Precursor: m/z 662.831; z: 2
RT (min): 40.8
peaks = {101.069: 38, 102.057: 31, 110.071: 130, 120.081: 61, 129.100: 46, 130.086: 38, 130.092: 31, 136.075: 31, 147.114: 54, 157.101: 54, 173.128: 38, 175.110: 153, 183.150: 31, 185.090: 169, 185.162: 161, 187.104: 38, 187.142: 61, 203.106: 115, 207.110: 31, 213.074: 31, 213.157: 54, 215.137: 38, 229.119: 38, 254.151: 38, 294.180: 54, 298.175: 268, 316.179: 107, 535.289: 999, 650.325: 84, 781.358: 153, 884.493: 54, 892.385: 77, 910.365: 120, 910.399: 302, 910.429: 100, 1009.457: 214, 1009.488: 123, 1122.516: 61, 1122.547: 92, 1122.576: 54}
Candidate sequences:
  TTLVEMDPGSFK, 99%
Modifications: none; Formula: C58H93N13O20S; Share of listed intensity explained: 66%; Backbone bonds with an ion: 8 of 11
Fragment ions:
  102.057 Imm-E
  120.081 Imm-F
  130.086 y1-NH3
  147.114 y1
  175.110 a2
  185.090 b2-H2O
  203.106 b2
  229.119 int. VE
  294.180 y2
  298.175 b3-H2O
  535.289 y5
  650.325 y6
  781.358 y7
  892.385 y8-H2O
  910.399 y8
  1009.457 y9
  1122.547 y10

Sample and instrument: The sample comes from Cannabis sativa. Sample conditions: material: hypocotyl; treatment: cadmium + silicon. The digest was prepared with trypsin. The instrument was TripleTOF 6600, and the fragmentation method was CID.